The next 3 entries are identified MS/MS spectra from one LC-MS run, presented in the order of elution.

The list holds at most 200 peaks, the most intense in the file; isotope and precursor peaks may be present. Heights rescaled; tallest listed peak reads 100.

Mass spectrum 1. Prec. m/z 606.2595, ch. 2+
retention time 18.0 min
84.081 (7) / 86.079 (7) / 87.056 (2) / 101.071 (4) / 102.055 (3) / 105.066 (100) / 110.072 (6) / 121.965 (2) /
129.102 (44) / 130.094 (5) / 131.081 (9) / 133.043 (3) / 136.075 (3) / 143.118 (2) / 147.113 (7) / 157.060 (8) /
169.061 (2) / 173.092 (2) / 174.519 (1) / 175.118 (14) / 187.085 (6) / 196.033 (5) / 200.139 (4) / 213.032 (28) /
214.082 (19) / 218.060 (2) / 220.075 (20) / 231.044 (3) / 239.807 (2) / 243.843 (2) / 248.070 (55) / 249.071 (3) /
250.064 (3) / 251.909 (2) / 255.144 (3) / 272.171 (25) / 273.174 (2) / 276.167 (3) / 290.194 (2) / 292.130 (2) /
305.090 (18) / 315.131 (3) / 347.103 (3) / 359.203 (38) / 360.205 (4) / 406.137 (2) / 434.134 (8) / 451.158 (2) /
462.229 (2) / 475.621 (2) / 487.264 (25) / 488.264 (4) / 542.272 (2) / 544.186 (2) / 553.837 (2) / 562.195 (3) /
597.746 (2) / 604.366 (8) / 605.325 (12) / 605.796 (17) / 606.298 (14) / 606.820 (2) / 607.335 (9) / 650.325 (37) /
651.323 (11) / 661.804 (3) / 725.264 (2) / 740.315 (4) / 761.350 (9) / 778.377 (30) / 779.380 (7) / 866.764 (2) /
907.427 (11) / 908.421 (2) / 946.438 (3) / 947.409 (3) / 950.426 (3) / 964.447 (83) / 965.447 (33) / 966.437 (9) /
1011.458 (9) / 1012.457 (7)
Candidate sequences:
1. SC(+57.02)GEQYQSPR	0.99
Intensity explained: 55% | Bonds covered: 8 of 9 | From protein: (wild Malaysian banana) hypothetical protein (GSMUA_04210.1, A0A804LA38) | Position in protein: 255-264
Fragment matches:
175.118 y1 +R
272.171 y2 +P
359.203 y3 +S
487.264 y4 +Q
650.325 y5 +Y
778.377 y6 +Q
907.427 y7 +E
964.447 y8 +G
248.070 b2 +SC(+57.02)
305.090 b3 +G
434.134 b4 +E
562.195 b5 +Q
255.144 y2-17
761.350 y6-17
946.438 y8-18
544.186 b5-18
220.075 a2
406.137 a4
597.746 p-17^2
218.060 int C(+57.02)G
292.130 int QY
315.131 int GEQ
347.103 int C(+57.02)GE
101.071 Q immonium
102.055 E immonium
133.043 C(cam) immonium
136.075 Y immonium
249.071 b2 isotope
273.174 y2 isotope
360.205 y3 isotope
488.264 y4 isotope
651.323 y5 isotope
779.380 y6 isotope
965.447 y8 isotope

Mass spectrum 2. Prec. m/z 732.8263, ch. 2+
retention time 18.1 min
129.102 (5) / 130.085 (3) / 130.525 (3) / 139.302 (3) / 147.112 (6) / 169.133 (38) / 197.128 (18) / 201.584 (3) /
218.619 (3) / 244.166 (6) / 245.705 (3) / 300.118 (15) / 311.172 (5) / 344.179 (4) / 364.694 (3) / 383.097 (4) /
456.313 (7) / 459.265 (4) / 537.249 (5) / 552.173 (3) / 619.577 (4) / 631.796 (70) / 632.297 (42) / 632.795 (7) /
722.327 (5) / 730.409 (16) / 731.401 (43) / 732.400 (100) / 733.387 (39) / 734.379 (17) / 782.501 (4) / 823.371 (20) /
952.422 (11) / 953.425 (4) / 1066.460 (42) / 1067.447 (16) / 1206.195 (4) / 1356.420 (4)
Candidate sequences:
1. SDPVNETNASSSEK	0.99
Intensity explained: 50% | Bonds covered: 8 of 13
Fragment matches:
147.112 y1 +K
537.249 y5
722.327 y7 +NA
823.371 y8 +T
952.422 y9 +E
1066.460 y10 +N
631.796 y12^2 +PV
300.118 b3 +SDP
129.102 y1-18
130.085 y1-17
169.133 int PV-28
197.128 int PV
311.172 int PVN
632.297 y12^2 isotope
632.795 y12^2 2nd isotope
953.425 y9 isotope

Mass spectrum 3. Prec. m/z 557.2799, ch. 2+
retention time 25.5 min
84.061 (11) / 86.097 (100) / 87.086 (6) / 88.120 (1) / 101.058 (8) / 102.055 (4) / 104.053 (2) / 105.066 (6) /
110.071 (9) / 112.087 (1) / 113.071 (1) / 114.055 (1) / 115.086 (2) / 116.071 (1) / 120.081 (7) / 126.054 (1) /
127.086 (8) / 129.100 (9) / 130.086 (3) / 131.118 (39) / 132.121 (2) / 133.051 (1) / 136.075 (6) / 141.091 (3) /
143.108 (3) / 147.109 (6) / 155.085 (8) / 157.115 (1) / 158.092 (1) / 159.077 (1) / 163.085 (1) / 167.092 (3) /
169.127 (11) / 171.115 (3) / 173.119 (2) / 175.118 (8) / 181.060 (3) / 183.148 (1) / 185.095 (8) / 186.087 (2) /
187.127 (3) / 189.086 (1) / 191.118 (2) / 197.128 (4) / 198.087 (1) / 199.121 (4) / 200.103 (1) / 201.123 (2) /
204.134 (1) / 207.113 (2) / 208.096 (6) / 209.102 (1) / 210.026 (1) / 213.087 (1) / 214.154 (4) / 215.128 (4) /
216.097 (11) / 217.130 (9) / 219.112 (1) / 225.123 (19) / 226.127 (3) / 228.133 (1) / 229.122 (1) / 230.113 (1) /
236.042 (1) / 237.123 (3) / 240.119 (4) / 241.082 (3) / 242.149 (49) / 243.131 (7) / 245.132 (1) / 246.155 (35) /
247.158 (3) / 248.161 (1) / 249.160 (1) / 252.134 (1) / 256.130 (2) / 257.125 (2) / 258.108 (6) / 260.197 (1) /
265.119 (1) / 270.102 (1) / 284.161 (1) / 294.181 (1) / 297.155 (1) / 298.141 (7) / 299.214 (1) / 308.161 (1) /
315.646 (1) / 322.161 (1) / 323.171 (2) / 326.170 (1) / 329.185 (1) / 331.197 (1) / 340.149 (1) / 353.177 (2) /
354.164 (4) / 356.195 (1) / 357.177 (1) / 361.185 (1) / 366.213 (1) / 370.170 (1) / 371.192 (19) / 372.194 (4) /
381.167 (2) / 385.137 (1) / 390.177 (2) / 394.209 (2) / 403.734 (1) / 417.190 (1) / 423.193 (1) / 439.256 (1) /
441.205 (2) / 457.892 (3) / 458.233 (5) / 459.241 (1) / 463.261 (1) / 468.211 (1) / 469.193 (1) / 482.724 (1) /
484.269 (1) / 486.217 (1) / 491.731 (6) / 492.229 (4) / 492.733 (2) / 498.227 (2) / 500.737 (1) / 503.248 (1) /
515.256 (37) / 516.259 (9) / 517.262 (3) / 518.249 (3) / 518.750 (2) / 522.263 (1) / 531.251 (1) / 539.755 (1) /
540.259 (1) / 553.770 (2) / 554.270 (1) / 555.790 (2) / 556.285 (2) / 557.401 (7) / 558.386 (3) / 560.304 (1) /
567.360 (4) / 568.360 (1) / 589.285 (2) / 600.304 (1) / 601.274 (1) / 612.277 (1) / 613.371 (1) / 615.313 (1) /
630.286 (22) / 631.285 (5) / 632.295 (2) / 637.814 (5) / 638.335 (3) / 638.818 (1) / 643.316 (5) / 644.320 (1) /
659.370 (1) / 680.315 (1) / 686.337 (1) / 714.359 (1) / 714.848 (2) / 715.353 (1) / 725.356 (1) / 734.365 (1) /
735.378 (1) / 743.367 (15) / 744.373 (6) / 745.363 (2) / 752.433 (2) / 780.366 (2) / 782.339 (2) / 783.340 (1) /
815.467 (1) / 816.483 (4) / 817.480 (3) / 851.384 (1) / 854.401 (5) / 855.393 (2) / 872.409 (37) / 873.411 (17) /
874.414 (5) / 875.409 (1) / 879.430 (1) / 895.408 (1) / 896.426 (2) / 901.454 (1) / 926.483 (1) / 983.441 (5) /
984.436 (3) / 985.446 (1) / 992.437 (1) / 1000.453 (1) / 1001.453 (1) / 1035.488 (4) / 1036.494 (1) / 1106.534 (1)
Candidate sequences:
1. LQELDGPDAR	0.99
Intensity explained: 56% | Bonds covered: 9 of 9
Fragment matches:
175.118 y1 +R
246.155 y2 +A
361.185 y3 +D
458.233 y4 +P
515.256 y5 +G
630.286 y6 +D
315.646 y6^2
743.367 y7 +L
872.409 y8 +E
500.737 y9^2 +Q
242.149 b2 +LQ
371.192 b3 +E
158.092 y1-17
441.205 y4-17
498.227 y5-17
612.277 y6-18
725.356 y7-18
854.401 y8-18
983.441 y9-17
491.731 y9-18^2
225.123 b2-17
353.177 b3-18
354.164 b3-17
214.154 a2
213.087 int PD
230.113 int QE-28
243.131 int EL
258.108 int QE
385.137 int DGPD
486.217 int QELD
86.097 L/I immonium
102.055 E immonium
112.087 R-17 immonium
226.127 b2-17 isotope
247.158 y2 isotope
248.161 y2 2nd isotope
372.194 b3 isotope
492.229 y9-18^2 isotope
492.733 y9-18^2 2nd isotope
516.259 y5 isotope
517.262 y5 2nd isotope
631.285 y6 isotope
744.373 y7 isotope
873.411 y8 isotope
874.414 y8 2nd isotope
984.436 y9-17 isotope
985.446 y9-17 2nd isotope

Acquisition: The sample derives from Musa AAB Group. Fruit pulp proteomes of two plantain banana cultivars were followed from bunch emergence to maturity to study starch and sugar synthesis and breakdown. Five plants per cultivar were sampled repeatedly, one fruit per plant, at successive weeks after bunch emergence (6 to 12 weeks analysed by proteomics), combined with metabolite quantification and flux modelling. Lyophilized fruit pulp; phenol extraction with ammonium acetate precipitation; 20 µg protein trypsin digested, C18 spin column cleanup; Ultimate 3000 UPLC with Q Exactive Orbitrap; label-free quantification in Progenesis with Mascot search. The digestion used trypsin. For these measurements the instrument was Q Exactive.